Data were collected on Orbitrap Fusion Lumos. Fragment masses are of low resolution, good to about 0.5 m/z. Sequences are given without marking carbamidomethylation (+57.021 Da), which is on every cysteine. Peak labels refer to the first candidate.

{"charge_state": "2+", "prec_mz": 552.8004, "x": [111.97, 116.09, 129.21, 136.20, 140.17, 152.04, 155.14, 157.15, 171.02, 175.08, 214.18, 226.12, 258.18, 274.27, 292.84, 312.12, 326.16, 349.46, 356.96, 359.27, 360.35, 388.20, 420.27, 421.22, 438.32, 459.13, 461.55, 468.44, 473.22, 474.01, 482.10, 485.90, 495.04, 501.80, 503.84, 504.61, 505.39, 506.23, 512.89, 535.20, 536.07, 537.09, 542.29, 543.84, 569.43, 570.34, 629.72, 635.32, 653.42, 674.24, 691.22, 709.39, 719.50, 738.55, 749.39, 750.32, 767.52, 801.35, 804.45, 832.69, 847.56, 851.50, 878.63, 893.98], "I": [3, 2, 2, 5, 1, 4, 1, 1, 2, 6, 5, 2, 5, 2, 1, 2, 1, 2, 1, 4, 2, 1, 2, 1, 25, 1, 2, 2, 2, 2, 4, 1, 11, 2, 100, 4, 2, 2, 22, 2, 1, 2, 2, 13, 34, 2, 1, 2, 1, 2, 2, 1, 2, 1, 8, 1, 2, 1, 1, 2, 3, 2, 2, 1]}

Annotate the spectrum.
y1 175.08; y3 359.27; y5 569.43; y7 847.56; b2 258.18; y7-H3PO4 749.39; b4-H3PO4 438.32; b5-H3PO4 535.20; a1 129.21; p-H3PO4²⁺ 503.84; p-H2O²⁺ 543.84; y5 13C 570.34; y7-H3PO4 13C 750.32

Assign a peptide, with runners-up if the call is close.
- RTPT(ph)PLALR	very likely
- RT(ph)PTPLALR	long shot
Localization is not certain.

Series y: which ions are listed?
y1, y3, y5 and y7.

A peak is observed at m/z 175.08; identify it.
The ion at m/z 175.08 is y1, corresponding to the last residue (R), charge 1+.

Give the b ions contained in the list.
b2.